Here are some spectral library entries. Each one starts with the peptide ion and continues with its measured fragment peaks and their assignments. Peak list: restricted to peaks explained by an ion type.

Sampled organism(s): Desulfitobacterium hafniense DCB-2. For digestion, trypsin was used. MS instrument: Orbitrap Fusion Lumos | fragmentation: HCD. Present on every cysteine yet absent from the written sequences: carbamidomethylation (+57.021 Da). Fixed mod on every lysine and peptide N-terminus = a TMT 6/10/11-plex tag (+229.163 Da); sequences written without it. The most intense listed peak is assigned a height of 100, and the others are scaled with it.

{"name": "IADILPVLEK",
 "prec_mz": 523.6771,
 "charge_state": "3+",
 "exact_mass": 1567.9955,
 "ions": [[951.613, 3, "b7"], [852.545, 2, "b6"], [814.529, 23, "y5"], [755.492, 44, "b5"], [727.497, 5, "a5"], [717.476, 14, "y4"], [642.407, 66, "b4"], [618.407, 54, "y3"], [614.412, 5, "a4"], [600.396, 1, "y3-H2O"], [529.323, 100, "b3"], [505.323, 38, "y2"], [487.312, 4, "y2-H2O"], [439.259, 1, "int(DILP)"], [414.295, 4, "b2"], [407.769, 3, "y5(2+)"], [376.279, 26, "y1"], [343.257, 6, "b1"], [315.262, 4, "a1"], [310.215, 3, "int(LPV)"], [243.136, 1, "int(LE)"], [230.172, 14, "whole tag"], [215.141, 1, "int(LE-CO)"], [197.130, 15, "int(PV)"], [169.135, 29, "int(PV-CO)"]]}
Confidence: high, 99%

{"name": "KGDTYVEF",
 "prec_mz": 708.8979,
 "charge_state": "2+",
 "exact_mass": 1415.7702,
 "ions": [[1122.664, 6, "b6"], [1094.670, 7, "a6"], [1023.595, 27, "b5"], [995.600, 32, "a5"], [860.531, 19, "b4"], [842.520, 4, "b4-H2O"], [832.536, 8, "a4"], [759.483, 31, "b3"], [626.358, 28, "b7(2+)"], [587.433, 8, "b1"], [561.837, 34, "b6(2+)"], [512.302, 100, "b5(2+)"], [503.296, 8, "b5-H2O(2+)"], [430.769, 64, "b4(2+)"], [421.764, 7, "b4-H2O(2+)"], [277.120, 26, "y2-H2O"], [230.172, 33, "whole tag"], [166.088, 17, "y1"], [136.077, 13, "Imm-Y"], [120.082, 12, "Imm-F"]]}
Confidence: high, 99%

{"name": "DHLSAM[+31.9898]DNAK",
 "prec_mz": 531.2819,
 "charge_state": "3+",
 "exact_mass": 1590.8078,
 "ions": [[1031.474, 3, "b7"], [997.488, 7, "y7"], [980.464, 4, "y7-NH3"], [916.446, 2, "b6"], [910.456, 8, "y6"], [893.430, 3, "y6-NH3"], [839.419, 12, "y5"], [822.394, 7, "y5-NH3"], [753.414, 5, "b5"], [735.404, 2, "b5-H2O"], [725.420, 2, "a5"], [682.377, 9, "b4"], [676.388, 18, "y4"], [664.367, 5, "b4-H2O"], [659.362, 8, "y4-NH3"], [654.382, 2, "a4"], [595.345, 15, "b3"], [567.350, 6, "a3"], [561.360, 20, "y3"], [544.334, 7, "y3-NH3"], [516.241, 8, "b7(2+)"], [507.737, 2, "b7-H2O(2+)+i"], [507.236, 2, "b7-H2O(2+)"], [482.260, 100, "b2"], [464.249, 3, "b2-H2O"], [458.727, 6, "b6(2+)"], [454.265, 21, "a2"], [449.722, 2, "b6-H2O(2+)"], [447.317, 30, "y2"], [437.137, 2, "int(SAM[+31.9898]D)"], [393.111, 2, "int(M[+31.9898]DN)"], [377.212, 7, "b5(2+)"], [376.279, 39, "y1"], [368.206, 11, "b5-H2O(2+)"], [350.105, 4, "int(AM[+31.9898]D)"], [345.200, 31, "b1"], [341.693, 31, "b4(2+)"], [332.687, 35, "b4-H2O(2+)"], [322.110, 4, "int(SAM[+31.9898])"], [298.176, 9, "b3(2+)"], [279.067, 7, "int(M[+31.9898]D)"], [251.072, 2, "int(M[+31.9898]D-CO)"], [241.634, 17, "b2(2+)"], [235.077, 6, "int(AM[+31.9898])"], [230.172, 21, "whole tag"], [207.082, 3, "int(AM[+31.9898]-CO)"], [201.125, 3, "int(LS)"], [159.078, 3, "int(SA)"], [110.072, 5, "Imm-H"]]}
Confidence: fairly high, 90%

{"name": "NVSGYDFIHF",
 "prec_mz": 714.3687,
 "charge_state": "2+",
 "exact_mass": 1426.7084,
 "ions": [[1125.587, 8, "b8"], [1097.592, 5, "a8"], [1012.502, 37, "b7"], [995.477, 1, "b7-NH3"], [984.507, 14, "a7"], [865.433, 100, "b6"], [848.406, 4, "b6-NH3"], [847.422, 1, "b6-H2O"], [750.405, 8, "b5"], [722.410, 6, "a5"], [587.341, 13, "b4"], [569.330, 1, "b4-H2O"], [530.319, 9, "b3"], [443.286, 11, "b2"], [423.155, 1, "int(SGYD)"], [415.291, 6, "a2"], [344.216, 12, "b1"], [336.122, 1, "int(GYD)"], [316.221, 2, "a1"], [303.148, 24, "y2"], [285.137, 10, "y2-H2O"], [279.100, 2, "int(YD)"], [251.152, 2, "int(IH)"], [230.172, 6, "whole tag"], [136.077, 4, "Imm-Y"], [120.082, 13, "Imm-F"], [110.072, 43, "Imm-H"]]}
Confidence: high, 99%

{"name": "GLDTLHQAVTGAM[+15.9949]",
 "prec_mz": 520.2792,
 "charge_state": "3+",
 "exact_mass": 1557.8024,
 "ions": [[866.500, 24, "b6"], [838.505, 8, "a6"], [729.441, 100, "b5"], [711.430, 7, "b5-H2O"], [701.446, 24, "a5"], [662.375, 8, "b11(2+)+i"], [661.872, 5, "b11(2+)"], [653.366, 4, "b11-NH3(2+)"], [624.858, 9, "b10-H2O(2+)+i"], [624.357, 7, "b10-H2O(2+)"], [616.356, 49, "b4"], [598.345, 6, "b4-H2O"], [588.361, 6, "a4"], [583.339, 7, "b9(2+)+i"], [582.838, 6, "b9(2+)"], [533.303, 53, "b8(2+)"], [524.792, 5, "b8-NH3(2+)"], [515.308, 40, "b3"], [497.784, 80, "b7(2+)"], [487.312, 3, "a3"], [433.755, 42, "b6(2+)"], [400.280, 6, "b2"], [337.165, 4, "int(HQA)"], [331.164, 7, "y4-CH4SO"], [299.174, 3, "int(QAV)"], [294.115, 3, "y3"], [287.194, 3, "b1"], [266.127, 13, "int(HQ)"], [258.147, 3, "int(VTG)"], [237.093, 16, "y2"], [230.172, 7, "whole tag"], [230.116, 11, "y3-CH4SO"], [200.105, 5, "int(QA)"], [173.094, 23, "y2-CH4SO"], [166.055, 99, "y1"], [159.078, 3, "int(TG)"], [110.072, 60, "Imm-H"], [102.056, 4, "y1-CH4SO"], [101.072, 6, "Imm-Q"]]}
Confidence: high, 99%